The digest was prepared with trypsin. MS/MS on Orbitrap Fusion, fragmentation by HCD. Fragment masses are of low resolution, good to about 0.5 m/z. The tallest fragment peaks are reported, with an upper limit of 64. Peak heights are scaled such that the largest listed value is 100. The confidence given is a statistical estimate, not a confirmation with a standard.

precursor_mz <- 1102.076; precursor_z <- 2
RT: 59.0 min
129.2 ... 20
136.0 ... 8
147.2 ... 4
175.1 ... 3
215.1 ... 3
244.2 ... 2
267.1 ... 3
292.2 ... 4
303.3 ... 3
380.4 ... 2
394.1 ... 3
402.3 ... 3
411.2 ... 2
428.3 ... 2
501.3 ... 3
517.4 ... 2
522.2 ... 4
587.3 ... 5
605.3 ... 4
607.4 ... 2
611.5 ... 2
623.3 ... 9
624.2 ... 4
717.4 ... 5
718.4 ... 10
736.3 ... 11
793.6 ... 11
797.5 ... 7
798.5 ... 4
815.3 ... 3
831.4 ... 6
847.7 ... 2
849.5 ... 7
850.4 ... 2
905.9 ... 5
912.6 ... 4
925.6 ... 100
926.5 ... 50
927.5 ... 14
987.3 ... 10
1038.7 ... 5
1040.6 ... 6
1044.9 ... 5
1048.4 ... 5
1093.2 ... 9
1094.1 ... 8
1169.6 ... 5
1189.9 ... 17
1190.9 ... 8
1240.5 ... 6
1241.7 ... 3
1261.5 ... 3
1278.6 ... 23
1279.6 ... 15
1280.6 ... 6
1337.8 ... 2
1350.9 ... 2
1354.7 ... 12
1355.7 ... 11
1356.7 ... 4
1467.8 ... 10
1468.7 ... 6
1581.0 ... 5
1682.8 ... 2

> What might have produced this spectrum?
DDYKTLINAEDPPMVVVRK
Probability: 0.99
Close rivals: none close

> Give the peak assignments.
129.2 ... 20 y1-H2O
136.0 ... 8 immonium Y
147.2 ... 4 y1
175.1 ... 3 unknown
215.1 ... 3 unknown
244.2 ... 2 unknown
267.1 ... 3 unknown
292.2 ... 4 unknown
303.3 ... 3 y2
380.4 ... 2 unknown
394.1 ... 3 b3
402.3 ... 3 y3
411.2 ... 2 unknown
428.3 ... 2 unknown
501.3 ... 3 y4
517.4 ... 2 unknown
522.2 ... 4 b4
587.3 ... 5 unknown
605.3 ... 4 b5-H2O
607.4 ... 2 unknown
611.5 ... 2 unknown
623.3 ... 9 b5
624.2 ... 4 b5 13C
717.4 ... 5 unknown
718.4 ... 10 b6-H2O
736.3 ... 11 b6
793.6 ... 11 b14-H2O++
797.5 ... 7 unknown
798.5 ... 4 unknown
815.3 ... 3 unknown
831.4 ... 6 b7-H2O
847.7 ... 2 unknown
849.5 ... 7 b7
850.4 ... 2 b7 13C
905.9 ... 5 unknown
912.6 ... 4 unknown
925.6 ... 100 y8
926.5 ... 50 y8 13C
927.5 ... 14 unknown
987.3 ... 10 y17++
1038.7 ... 5 unknown
1040.6 ... 6 y9
1044.9 ... 5 unknown
1048.4 ... 5 unknown
1093.2 ... 9 parent-H2O++
1094.1 ... 8 unknown
1169.6 ... 5 y10
1189.9 ... 17 unknown
1190.9 ... 8 unknown
1240.5 ... 6 y11
1241.7 ... 3 y11 13C
1261.5 ... 3 b11-NH3
1278.6 ... 23 b11
1279.6 ... 15 b11 13C
1280.6 ... 6 unknown
1337.8 ... 2 unknown
1350.9 ... 2 unknown
1354.7 ... 12 y12
1355.7 ... 11 y12 13C
1356.7 ... 4 unknown
1467.8 ... 10 y13
1468.7 ... 6 y13 13C
1581.0 ... 5 y14
1682.8 ... 2 unknown

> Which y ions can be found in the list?
y1, y2, y3, y4, y8, y9, y10, y11, y12, y13, y14 and y17.